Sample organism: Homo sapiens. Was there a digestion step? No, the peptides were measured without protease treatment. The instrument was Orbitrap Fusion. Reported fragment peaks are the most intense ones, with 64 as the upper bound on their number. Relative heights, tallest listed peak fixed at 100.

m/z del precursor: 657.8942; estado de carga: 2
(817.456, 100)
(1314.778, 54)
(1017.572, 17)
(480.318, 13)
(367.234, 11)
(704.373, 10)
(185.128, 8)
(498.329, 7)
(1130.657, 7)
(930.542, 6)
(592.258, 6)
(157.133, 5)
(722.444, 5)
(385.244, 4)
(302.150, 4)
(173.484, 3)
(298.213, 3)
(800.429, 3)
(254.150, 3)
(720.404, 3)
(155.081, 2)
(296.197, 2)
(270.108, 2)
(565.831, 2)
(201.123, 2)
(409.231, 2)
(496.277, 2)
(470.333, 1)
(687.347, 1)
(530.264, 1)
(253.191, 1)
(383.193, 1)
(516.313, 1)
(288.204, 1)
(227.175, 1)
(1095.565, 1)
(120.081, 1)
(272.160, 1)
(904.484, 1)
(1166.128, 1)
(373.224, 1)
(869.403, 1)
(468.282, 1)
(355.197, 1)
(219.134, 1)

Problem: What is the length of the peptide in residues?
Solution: It contains 12 residues.

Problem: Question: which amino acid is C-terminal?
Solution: Leucine or isoleucine (L/I)

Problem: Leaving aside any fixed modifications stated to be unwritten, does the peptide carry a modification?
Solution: The answer is no.

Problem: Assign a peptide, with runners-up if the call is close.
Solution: ALLSIPGFVERL
Estimated confidence: 99%

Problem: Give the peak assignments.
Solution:
| m/z | ion |
|---|---|
| 120.081 | F immonium |
| 155.081 | internal PG |
| 157.133 | a2 |
| 185.128 | b2 |
| 201.123 | internal LS |
| 227.175 | internal LL |
| 288.204 | y2 |
| 298.213 | b3 |
| 302.150 | internal PGF |
| 355.197 | internal SIPG |
| 367.234 | b4-H2O |
| 385.244 | b4 |
| 409.231 | y7++ |
| 470.333 | a5 |
| 480.318 | b5-H2O |
| 498.329 | b5 |
| 516.313 | y4 |
| 530.264 | internal PGFVE |
| 565.831 | y10++ |
| 720.404 | y6 |
| 800.429 | y7-NH3 |
| 817.456 | y7 |
| 930.542 | y8 |
| 1017.572 | y9 |
| 1130.657 | y10 |
| 1314.778 | p |

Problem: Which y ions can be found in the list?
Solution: y2, y4, y6, y7, y8, y9 and y10.

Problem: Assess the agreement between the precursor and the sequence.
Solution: Calculated m/z: 657.8926; error: +2.4 ppm.